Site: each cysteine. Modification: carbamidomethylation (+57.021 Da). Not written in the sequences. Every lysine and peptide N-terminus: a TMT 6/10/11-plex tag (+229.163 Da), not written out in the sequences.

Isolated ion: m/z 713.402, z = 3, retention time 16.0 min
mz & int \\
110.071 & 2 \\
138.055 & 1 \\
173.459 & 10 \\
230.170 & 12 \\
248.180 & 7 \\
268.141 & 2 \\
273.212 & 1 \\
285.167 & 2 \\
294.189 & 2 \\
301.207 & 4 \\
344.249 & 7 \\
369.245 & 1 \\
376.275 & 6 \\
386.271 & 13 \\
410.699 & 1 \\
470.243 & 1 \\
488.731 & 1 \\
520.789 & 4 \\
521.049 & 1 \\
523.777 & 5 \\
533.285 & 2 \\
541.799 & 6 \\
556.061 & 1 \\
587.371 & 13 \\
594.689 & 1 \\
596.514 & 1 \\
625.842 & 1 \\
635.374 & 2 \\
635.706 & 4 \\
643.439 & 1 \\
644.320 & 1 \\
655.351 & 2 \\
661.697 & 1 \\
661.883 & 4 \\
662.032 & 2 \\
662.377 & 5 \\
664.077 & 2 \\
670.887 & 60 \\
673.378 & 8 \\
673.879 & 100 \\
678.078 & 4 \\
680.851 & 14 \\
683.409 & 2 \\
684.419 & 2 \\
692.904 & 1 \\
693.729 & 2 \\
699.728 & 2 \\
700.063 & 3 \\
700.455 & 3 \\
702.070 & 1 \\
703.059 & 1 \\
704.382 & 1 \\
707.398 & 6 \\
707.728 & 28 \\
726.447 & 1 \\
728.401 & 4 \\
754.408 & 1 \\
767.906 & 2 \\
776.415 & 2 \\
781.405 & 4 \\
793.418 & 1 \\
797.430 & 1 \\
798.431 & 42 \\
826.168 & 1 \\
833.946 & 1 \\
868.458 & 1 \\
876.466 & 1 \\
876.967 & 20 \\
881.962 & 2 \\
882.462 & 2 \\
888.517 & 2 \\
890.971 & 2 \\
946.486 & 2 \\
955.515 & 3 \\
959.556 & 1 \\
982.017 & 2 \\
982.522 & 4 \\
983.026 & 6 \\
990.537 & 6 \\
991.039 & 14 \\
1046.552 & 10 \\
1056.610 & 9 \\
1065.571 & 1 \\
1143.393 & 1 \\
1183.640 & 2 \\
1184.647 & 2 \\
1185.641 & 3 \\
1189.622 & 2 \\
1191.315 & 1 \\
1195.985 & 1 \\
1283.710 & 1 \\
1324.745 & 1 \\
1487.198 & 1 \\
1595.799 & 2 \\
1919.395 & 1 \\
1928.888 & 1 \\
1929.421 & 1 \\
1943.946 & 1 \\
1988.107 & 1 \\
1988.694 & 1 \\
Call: RPAEDQRPAGMLPNK [confident, 99%]
Mods: only the fixed ones; Chemical formula: C86[13C]8H158N26[15N]2O26S; Monoisotopic mass: 2137.1832 Da; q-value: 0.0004; Order taken from the database: P2-E4, Q6-R7, G10-M11, P13-N14
Explained peaks:
y10 2+ 670.887
b5 798.431
precursor-NH3 3+ 707.728
y14 2+ 876.967
y3 587.371
b1 386.271
cleaved tag 230.170
y8 1056.610
b7 2+ 541.799
precursor-H2O 3+ 707.398
y1 376.275
y10-NH3 2+ 662.377
b5-NH3 781.405
y11 2+ 728.401
y4 700.455
b7-NH3 2+ 533.285
b14 2+ M+1 882.462
int(QR) 285.167
b12 2+ 776.415
b4 683.409
b12-NH3 2+ 767.906
b14 2+ 881.962
y3 2+ 294.189
y6 888.517
int(PAGML) 470.243
b9 2+ 625.842
b7-NH3 1065.571
y7 959.556
y14-NH3 2+ 868.458

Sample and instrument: Species of origin: Homo sapiens. Conditions of this sample: material: sperm from semen; clinical group: normal. Proteins were proteolysed with trypsin. How were the spectra acquired? On Orbitrap Fusion, using HCD.